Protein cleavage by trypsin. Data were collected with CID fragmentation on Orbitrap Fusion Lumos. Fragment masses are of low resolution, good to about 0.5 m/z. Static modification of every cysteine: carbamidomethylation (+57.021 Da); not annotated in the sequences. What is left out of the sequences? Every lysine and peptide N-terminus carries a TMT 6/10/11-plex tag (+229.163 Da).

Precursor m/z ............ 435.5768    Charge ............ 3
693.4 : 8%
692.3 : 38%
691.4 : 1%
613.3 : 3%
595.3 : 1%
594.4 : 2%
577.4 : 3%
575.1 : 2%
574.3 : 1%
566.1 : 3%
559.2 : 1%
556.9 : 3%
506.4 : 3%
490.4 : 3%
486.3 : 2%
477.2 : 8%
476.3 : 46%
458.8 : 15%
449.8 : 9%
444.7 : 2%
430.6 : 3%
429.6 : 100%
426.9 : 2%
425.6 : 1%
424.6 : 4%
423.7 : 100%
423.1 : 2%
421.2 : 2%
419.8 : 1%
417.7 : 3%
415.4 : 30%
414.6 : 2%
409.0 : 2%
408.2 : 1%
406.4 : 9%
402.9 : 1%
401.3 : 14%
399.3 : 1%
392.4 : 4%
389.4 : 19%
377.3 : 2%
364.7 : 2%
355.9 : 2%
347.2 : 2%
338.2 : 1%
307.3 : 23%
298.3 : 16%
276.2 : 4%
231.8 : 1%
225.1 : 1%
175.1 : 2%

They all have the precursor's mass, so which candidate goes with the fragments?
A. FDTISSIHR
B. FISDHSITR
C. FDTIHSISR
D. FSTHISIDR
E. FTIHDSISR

The answer is B, FISDHSITR.

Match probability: 99%
Interpreted peaks: y1 175.1, y2 276.2, y5-H2O++ 298.3, y5++ 307.3, y3 389.4, b5-H2O++ 406.4, b5++ 415.4, p-H2O+++ 429.6, b6-H2O++ 449.8, b6++ 458.8, y4 476.3, y4 isotope 477.2, b2 490.4, b7-H2O++ 506.4, b8-H2O++ 556.9, b8++ 566.1, b3 577.4, y5 613.3, b4 692.3, b4 isotope 693.4